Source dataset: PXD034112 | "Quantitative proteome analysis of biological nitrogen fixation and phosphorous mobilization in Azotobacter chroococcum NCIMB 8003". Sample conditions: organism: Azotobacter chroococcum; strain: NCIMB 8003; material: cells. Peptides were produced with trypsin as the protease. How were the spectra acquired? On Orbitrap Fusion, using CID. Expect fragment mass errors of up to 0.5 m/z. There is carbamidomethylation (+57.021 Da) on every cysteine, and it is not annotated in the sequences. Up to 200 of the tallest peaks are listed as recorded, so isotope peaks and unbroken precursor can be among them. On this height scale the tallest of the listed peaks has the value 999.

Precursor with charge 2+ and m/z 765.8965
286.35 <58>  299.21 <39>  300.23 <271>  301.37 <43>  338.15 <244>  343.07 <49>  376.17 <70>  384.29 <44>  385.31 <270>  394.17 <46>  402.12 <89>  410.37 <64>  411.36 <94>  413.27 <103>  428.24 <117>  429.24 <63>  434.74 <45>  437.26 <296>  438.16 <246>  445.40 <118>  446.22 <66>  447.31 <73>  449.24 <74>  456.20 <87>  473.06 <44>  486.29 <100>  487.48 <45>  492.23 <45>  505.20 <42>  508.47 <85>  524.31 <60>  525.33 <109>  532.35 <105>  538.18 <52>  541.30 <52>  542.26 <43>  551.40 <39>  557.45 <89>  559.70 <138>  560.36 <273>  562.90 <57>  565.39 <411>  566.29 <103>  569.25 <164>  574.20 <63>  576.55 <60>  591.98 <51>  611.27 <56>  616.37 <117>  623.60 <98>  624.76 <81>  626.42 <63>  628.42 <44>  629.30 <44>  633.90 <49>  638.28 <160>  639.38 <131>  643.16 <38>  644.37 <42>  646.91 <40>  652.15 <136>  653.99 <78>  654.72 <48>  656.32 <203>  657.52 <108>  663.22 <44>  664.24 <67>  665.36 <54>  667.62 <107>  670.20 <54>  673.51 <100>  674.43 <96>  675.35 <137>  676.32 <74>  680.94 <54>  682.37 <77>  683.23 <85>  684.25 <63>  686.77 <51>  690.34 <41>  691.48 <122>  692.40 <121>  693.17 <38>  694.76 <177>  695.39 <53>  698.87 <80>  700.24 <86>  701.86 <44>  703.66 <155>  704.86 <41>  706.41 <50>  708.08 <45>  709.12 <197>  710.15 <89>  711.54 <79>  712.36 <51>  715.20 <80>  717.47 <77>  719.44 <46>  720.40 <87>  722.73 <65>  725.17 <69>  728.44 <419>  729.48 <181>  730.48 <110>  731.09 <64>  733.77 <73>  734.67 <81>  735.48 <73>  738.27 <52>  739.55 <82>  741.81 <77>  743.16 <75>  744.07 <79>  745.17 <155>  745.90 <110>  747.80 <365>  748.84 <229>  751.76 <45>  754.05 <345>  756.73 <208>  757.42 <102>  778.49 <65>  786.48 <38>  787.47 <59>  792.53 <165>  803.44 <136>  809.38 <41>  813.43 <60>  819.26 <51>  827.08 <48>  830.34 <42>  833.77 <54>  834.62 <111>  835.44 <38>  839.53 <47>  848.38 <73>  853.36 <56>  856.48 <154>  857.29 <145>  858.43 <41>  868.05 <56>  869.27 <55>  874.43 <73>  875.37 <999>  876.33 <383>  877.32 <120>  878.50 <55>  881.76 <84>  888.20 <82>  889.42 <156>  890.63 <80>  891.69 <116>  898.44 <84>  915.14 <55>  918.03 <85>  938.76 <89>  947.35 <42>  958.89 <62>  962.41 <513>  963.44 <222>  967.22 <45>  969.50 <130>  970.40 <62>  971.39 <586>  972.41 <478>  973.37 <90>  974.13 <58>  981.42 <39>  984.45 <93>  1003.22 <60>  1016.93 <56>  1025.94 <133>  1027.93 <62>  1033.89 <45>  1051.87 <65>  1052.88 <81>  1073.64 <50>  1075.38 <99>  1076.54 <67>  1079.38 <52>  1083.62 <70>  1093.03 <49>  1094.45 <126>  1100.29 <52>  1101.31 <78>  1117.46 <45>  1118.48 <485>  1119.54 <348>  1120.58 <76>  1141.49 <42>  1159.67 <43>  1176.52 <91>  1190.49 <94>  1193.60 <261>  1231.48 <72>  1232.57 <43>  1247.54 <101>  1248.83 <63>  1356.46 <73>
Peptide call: LADLFDQYQVYR
Confidence: 99%
Modified residues: none; Chemical formula: C71H103N17O21; Matched intensity: 24%; Bond coverage: 8 of 11; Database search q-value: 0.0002
Fragment matches: 300.23 b3, 338.15 y2, 385.31 a4, 413.27 b4, 437.26 y3, 486.29 y7 2+, 532.35 a5, 560.36 b5, 565.39 y4, 566.29 y4 M+1, 616.37 y9 2+, 675.35 b6, 676.32 b6 M+1, 728.44 y5, 729.48 y5 M+1, 803.44 b7, 856.48 y6, 971.39 y7, 1094.45 b9, 1118.48 y8, 1119.54 y8 M+1, 1176.52 b10-NH3, 1193.60 b10